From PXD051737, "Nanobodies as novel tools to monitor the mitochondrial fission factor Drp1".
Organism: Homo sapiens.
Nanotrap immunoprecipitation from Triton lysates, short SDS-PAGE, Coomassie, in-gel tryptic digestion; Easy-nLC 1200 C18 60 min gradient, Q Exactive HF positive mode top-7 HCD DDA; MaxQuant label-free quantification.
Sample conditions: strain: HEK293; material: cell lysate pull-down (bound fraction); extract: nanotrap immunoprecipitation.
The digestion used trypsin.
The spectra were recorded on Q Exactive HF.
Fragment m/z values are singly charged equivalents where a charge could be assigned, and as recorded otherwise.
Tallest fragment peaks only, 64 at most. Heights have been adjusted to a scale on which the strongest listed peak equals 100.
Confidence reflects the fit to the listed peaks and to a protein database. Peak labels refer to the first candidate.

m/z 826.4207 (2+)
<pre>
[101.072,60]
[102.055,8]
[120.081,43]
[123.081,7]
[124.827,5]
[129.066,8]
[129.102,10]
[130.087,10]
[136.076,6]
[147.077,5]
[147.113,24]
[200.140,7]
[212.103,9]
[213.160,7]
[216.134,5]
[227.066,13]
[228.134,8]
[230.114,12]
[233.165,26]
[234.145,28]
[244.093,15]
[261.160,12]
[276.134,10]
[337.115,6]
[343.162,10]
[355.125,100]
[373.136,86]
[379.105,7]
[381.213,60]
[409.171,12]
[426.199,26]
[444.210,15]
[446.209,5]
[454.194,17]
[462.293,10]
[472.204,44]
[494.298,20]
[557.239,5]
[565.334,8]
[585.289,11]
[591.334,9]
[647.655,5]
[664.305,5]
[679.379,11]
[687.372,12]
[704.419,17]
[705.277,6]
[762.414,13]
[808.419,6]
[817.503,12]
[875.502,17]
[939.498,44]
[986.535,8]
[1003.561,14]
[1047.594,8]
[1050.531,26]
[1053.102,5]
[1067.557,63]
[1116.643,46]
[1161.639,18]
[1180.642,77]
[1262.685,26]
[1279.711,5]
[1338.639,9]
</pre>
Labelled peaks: Imm-Q 101.072; a1 102.055; Imm-F 120.081; y1-18 129.102; y1-17 130.087; y1 147.113; internal-QV-28 200.140; internal-VI 213.160; y2-18 216.134; b2-18 227.066; internal-QV 228.134; internal-IF-28 233.165; y2 234.145; internal-DQ 244.093; internal-IF 261.160; internal-DQV 343.162; b3-18 355.125; b3 373.136; y3 381.213; a4 444.210; internal-LM[Oxidation]NA 446.209; b4-18 454.194; b4 472.204; y4 494.298; y5 565.334; b5 585.289; y6 679.379; y7-64 762.414; b7-18 808.419; y8-64 875.502; y8 939.498; y9-64 1003.561; y9-17 1050.531; y9 1067.557; y10-64 1116.643; y10 1180.642; y11-17 1262.685; y11 1279.711
Hits:
1. EDQVIQLM[Oxidation]NAIFSK | almost certain
Molecular formula: C72H118N18O24S | Calculated monoisotopic mass: 1650.8287 Da | Precursor mass error: -1.1 ppm | Explained intensity: 80% | Backbone bonds with an ion: 10 of 13 | Observed mass: 1650.827 Da